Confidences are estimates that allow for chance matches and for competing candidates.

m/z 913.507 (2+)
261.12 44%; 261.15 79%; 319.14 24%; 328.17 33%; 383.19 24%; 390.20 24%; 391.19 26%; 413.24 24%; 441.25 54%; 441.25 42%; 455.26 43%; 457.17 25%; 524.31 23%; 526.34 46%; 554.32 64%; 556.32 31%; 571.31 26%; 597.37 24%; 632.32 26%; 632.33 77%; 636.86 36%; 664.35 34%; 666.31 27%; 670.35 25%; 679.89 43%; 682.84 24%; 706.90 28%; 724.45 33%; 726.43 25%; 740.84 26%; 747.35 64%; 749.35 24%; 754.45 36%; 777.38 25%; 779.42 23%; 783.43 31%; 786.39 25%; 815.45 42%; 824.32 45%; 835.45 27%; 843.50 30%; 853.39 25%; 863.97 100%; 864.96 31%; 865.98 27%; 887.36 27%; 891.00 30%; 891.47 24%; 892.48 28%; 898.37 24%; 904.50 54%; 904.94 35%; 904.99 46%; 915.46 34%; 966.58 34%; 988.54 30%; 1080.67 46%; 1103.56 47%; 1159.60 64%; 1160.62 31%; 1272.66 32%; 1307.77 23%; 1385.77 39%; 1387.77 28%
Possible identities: {"VPMILIGNKIDLEENK": "confident, 99%"}
PTMs: none
Formula: C81H140N20O25S
Calculated mass: 1825.0019 Da
Cleavages seen: 14 of 15
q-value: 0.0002
Neutral mass: 1824.999 Da
Stretches of unproven order: N15-K16
Peak assignments: 390.20 [y3] | 632.33 [y5] | 747.35 [y6] | 988.54 [y8] | 1159.60 [y10] | 1272.66 [y11] | 636.86 [y11++] | 1385.77 [y12] | 815.45 [y14++] | 863.97 [y15++] | 328.17 [b3] | 441.25 [b4] | 724.45 [b7] | 966.58 [b9] | 1307.77 [b12] | 783.43 [b14++] | 904.50 [precursor-H2O++] | 904.99 [precursor-NH3++]

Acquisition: The sample was taken from Candidatus Lokiarchaeum ossiferum. Proteins were digested with trypsin. Note that the instrument was timsTOF HT.